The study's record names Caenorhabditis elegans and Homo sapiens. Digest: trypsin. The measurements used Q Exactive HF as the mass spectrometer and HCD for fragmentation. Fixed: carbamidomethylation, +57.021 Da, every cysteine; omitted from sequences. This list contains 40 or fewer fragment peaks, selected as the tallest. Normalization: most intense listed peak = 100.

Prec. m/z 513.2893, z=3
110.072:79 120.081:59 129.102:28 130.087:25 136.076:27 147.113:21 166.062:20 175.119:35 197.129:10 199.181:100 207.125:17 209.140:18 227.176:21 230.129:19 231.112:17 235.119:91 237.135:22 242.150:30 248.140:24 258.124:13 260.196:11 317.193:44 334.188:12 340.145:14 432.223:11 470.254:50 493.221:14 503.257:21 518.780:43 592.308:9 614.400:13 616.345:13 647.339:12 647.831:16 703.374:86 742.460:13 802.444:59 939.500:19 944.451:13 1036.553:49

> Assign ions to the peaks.
175.119 y1 | 317.193 y3 | 432.223 y4 | 503.257 y5 | 616.345 y6 | 703.374 y7 | 802.444 y8 | 939.500 y9 | 470.254 y9++ | 1036.553 y10 | 518.780 y10++ | 227.176 b2 | 647.339 y12-H2O++ | 647.831 y12-NH3++ | 199.181 a2 | 207.125 internal-PH-CO | 209.140 internal-HV-CO | 235.119 internal-PH | 237.135 internal-HV | 242.150 internal-LQ | 334.188 internal-PHV | 110.072 imm H | 120.081 imm F

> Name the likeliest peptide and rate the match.
LLQFPHVSIADAAR (high)

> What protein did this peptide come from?
Vacuolar protein sorting-associated protein 16 homolog (vps-16, Q11182, Caenorhabditis elegans), residues 529 to 542.

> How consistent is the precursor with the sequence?
A theoretical m/z of 513.2877 puts the error at +3.1 ppm.